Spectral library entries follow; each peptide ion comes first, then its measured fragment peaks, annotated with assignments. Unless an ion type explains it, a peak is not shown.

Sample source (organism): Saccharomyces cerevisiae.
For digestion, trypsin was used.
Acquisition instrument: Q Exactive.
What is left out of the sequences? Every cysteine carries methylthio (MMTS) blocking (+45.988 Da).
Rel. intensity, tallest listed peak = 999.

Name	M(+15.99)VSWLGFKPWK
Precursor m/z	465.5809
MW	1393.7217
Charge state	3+
[120.081, 510] Imm-F
[129.102, 915] y1-H2O
[130.086, 268] y1-NH3
[147.112, 282] y1
[159.091, 274] Imm-W
[219.116, 505] a2
[246.123, 397] int(SW-CO)
[247.109, 97] b2
[256.144, 65] int(PW-CO)
[271.159, 94] y4-NH3^2+
[274.118, 478] int(SW)
[276.168, 60] int(FK)
[284.140, 353] int(PW)
[333.192, 109] y2
[412.231, 90] y3-H2O
[430.243, 999] y3
[558.337, 185] y4
[626.324, 80] b6-CH4SO
[762.432, 776] y6
[773.389, 67] b7-CH4SO
[875.506, 299] y7
$$$$
ID confidence: 99%

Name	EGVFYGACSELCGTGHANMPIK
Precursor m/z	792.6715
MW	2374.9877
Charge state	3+
[169.060, 434] b2-H2O
[187.071, 914] b2
[258.144, 210] a3
[268.129, 230] b3-H2O
[286.138, 735] b3
[292.128, 169] int(YGA)
[357.248, 837] y3
[368.160, 232] int(FYG)
[415.197, 280] b4-H2O
[488.289, 190] y4
[602.332, 211] y5
[673.365, 303] y6
[810.423, 172] y7
[867.454, 434] y8
[890.867, 278] y17^2+
[968.495, 179] y9
[1025.516, 664] y10
[1174.511, 999] y11
[1287.597, 477] y12
[1416.633, 166] y13
$$$$
ID confidence: 99%